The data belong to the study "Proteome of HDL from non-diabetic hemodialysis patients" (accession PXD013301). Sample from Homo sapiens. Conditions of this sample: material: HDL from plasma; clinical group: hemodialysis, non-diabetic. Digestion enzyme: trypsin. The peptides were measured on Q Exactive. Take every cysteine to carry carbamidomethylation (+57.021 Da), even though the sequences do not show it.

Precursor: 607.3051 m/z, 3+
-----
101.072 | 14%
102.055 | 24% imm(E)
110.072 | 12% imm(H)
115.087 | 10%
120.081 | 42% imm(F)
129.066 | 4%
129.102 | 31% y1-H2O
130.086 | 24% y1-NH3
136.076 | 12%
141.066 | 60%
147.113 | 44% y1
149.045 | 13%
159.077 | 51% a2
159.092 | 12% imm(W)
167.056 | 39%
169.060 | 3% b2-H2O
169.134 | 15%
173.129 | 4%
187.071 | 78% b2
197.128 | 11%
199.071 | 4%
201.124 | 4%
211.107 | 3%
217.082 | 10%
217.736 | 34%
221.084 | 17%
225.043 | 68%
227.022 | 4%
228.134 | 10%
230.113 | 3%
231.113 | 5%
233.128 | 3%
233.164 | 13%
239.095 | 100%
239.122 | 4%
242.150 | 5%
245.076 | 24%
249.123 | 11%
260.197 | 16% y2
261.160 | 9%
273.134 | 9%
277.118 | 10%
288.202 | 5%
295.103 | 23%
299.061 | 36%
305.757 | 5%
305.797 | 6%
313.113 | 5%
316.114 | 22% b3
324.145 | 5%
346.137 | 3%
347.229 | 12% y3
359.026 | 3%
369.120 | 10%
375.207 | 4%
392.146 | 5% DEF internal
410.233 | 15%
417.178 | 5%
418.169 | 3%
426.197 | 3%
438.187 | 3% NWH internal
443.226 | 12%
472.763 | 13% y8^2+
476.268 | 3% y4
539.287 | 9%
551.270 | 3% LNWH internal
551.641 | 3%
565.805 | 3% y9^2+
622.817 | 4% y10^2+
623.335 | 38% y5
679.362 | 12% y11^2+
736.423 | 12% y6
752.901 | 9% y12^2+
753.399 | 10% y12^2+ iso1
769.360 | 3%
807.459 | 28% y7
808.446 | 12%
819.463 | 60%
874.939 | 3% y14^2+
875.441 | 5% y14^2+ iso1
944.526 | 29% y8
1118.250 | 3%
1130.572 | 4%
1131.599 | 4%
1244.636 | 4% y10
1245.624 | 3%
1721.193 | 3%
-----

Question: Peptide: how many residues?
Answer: It contains 15 residues.

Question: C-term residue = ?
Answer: Lysine, written K.

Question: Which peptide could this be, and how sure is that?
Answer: {"ADEFLNWHALFESIK": "confident"}

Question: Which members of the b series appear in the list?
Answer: b2 and b3.

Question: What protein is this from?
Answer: Keratinocyte differentiation-associated protein (KRTDAP, P60985), residues 60 to 74.

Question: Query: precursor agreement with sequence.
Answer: The m/z calculates to 607.3053, so the error is -0.3 ppm.

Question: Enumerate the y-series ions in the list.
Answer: y1, y2, y3, y4, y5, y6, y7, y8, y9, y10, y11, y12 and y14.